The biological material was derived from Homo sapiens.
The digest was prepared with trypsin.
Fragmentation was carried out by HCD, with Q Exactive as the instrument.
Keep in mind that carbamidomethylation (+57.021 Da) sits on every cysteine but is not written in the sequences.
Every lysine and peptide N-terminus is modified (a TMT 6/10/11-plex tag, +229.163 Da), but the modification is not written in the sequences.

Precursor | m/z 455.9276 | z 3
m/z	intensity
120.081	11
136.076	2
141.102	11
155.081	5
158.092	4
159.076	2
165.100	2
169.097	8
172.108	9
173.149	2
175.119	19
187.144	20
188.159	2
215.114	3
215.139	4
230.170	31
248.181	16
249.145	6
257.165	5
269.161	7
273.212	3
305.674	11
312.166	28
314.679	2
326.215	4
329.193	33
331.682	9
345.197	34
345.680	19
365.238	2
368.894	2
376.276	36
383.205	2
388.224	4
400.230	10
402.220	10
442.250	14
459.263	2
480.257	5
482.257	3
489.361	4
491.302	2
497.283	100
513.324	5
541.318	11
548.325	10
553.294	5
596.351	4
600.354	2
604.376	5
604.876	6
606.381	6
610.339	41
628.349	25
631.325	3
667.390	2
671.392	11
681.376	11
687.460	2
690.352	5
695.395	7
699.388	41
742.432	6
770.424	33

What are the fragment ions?
y1 +R 175.119; y3 +PG 329.193; y3 2+ 165.100; y4 +A 400.230; y5 +P 497.283; y5 2+ 249.145; y6 +V 596.351; y7 +A 667.390; b1 +D 345.197; b2 +P 442.250; b3 +V 541.318; b4 +S 628.349; b5 +A 699.388; b6 +A 770.424; y1-NH3 158.092; y2-NH3 215.114; y3-NH3 312.166; y4-NH3 383.205; y5-NH3 480.257; b4-H2O 610.339; b5-H2O 681.376; a3 513.324; a4 600.354; a5 671.392; a6 742.432; int(PA-CO) 141.102; int(PG) 155.081; int(SA) 159.076; int(PA) 169.097; intact tag 230.170

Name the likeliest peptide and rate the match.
{"DPVSAAVPAPGR": "almost certain"}

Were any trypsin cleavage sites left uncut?
No, none.

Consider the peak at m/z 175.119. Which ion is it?
The annotation at m/z 175.119 is y1, which stands for the last residue (R), charge 1+.

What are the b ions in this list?
b1, b2, b3, b4, b5 and b6.

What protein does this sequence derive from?
Rho GTPase-activating protein 17 (ARHGAP17, Q68EM7), residues 581 to 592.